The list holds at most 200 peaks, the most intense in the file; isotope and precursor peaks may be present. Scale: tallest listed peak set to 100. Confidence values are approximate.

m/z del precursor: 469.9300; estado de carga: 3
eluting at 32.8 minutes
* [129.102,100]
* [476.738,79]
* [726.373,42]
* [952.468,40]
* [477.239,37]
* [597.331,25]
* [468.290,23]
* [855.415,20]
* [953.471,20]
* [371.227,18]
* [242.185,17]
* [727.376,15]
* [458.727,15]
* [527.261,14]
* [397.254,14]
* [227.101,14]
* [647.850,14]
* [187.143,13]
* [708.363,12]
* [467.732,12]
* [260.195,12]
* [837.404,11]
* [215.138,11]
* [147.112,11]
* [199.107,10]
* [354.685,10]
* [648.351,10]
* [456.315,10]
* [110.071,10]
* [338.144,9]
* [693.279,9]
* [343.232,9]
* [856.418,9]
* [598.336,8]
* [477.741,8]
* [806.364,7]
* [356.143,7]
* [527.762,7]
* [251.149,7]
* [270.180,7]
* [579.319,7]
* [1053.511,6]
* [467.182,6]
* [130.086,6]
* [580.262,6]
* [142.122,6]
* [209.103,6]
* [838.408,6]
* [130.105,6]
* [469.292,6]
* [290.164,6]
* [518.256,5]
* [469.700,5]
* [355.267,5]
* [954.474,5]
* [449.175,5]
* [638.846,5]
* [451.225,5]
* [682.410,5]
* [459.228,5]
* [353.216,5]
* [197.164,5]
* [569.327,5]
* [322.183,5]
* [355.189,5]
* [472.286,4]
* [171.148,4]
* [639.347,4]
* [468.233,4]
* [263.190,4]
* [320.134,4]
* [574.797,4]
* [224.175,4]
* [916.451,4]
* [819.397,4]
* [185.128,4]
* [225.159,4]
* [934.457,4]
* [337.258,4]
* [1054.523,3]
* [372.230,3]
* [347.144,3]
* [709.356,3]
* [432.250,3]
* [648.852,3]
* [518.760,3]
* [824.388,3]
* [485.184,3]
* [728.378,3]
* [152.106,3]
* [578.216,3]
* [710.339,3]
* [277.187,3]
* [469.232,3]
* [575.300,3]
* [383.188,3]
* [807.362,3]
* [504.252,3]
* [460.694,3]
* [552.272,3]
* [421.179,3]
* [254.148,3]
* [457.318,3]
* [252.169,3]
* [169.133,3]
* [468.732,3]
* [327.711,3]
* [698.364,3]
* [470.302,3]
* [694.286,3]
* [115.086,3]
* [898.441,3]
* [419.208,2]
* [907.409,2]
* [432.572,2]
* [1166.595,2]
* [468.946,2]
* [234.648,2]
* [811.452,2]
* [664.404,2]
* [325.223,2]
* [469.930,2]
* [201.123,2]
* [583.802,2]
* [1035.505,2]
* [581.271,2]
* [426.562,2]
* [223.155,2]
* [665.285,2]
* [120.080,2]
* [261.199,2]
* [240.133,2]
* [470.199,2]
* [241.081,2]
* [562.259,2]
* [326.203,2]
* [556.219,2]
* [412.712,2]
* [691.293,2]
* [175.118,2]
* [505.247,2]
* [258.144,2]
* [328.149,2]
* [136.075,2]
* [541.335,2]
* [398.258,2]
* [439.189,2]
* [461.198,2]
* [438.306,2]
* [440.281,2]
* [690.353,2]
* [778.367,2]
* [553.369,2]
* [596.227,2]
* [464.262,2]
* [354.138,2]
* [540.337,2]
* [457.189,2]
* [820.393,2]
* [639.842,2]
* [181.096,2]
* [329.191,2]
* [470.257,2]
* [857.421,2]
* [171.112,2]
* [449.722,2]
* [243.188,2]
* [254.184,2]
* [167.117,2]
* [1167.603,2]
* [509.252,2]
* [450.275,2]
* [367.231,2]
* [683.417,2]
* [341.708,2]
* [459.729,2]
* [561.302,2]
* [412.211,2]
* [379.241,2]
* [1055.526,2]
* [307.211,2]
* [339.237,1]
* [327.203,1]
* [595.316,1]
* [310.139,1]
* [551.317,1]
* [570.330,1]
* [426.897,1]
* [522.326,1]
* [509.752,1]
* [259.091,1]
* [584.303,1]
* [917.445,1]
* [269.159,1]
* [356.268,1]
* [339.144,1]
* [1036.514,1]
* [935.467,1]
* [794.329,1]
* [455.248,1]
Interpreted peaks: y1 147.112, y2 260.195, y3 397.254, y4 468.290, y4++ 234.648, y5 597.331, y6 726.373, y7 855.415, y8 952.468, y8++ 476.738, y9 1053.511, y9++ 527.261, y10 1166.595, y10++ 583.802, y11++ 647.850, b2 242.185, b3 355.267, b4 456.315, b5 553.369, b5++ 277.187, b6 682.410, b6++ 341.708, b7 811.452, b10++ 574.797, y1-H2O 129.102, y1-NH3 130.086, y3-H2O 379.241, y5-H2O 579.319, y5-H2O++ 290.164, y6-H2O 708.363, y6-H2O++ 354.685, y7-H2O 837.404, y7-H2O++ 419.208, y8-H2O 934.457, y8-H2O++ 467.732, y9-H2O 1035.505, y9-H2O++ 518.256, y11-H2O++ 638.846, b2-H2O 224.175, b2-NH3 225.159, b3-H2O 337.258, b3-H2O++ 169.133, b4-H2O 438.306, b6-H2O 664.404, precursor+++ 469.930, internal TP-CO 171.112, internal TP-H2O 181.096, internal LT-CO 187.143, internal TP 199.107, internal AH 209.103, internal LT 215.138, internal HL-CO 223.155, internal PE 227.101, internal EE-H2O 241.081, internal HL 251.149, internal EE 259.091, internal TPE-H2O 310.139, internal EAH-H2O 320.134, internal AHL 322.183, internal KLT-H2O 325.223, internal TPE 328.149, internal EAH 338.144, internal KLT 343.232, internal PEE 356.143, internal KLTP 440.281, internal EAHL 451.225, internal TPEE 457.189, internal EEAH 467.182, internal PEEE 485.184, internal PEEEA 556.219, internal PEEEAH 693.279, imm. H 110.071, y1-H2O isotope 130.105, b2 isotope 243.188, y2 isotope 261.199, internal EAH isotope 339.144, y6-H2O++ isotope 355.189, b3 isotope 356.268, y3 isotope 398.258, b4 isotope 457.318, y8-H2O++ isotope 468.233, y8-H2O++ 2nd isotope 468.732, y8-H2O++ 3rd isotope 469.232, y8++ isotope 477.239, y8++ 2nd isotope 477.741, y9-H2O++ isotope 518.760, y9++ isotope 527.762, b10++ isotope 575.300, y10++ isotope 584.303, y5 isotope 598.336, y11-H2O++ isotope 639.347, y11-H2O++ 2nd isotope 639.842, y11++ isotope 648.351, y11++ 2nd isotope 648.852, b6 isotope 683.417, internal PEEEAH isotope 694.286, y6 isotope 727.376, y6 2nd isotope 728.378, y7-H2O isotope 838.408, y7 isotope 856.418, y7 2nd isotope 857.421, y8-H2O isotope 935.467, y8 isotope 953.471, y8 2nd isotope 954.474, y9-H2O isotope 1036.514, y9 isotope 1054.523, y9 2nd isotope 1055.526, y10 isotope 1167.603
Peptide call: IKLTPEEEAHLK - 0.99
Calculated mass: 1406.7769 Da
Mass error: -6.2 ppm
Intensity explained: 77%
Organism: Homo sapiens
Order taken from the database: none

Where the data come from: Organism of origin: Homo sapiens. Enzymatic digestion was performed using trypsin. Fragmentation: HCD.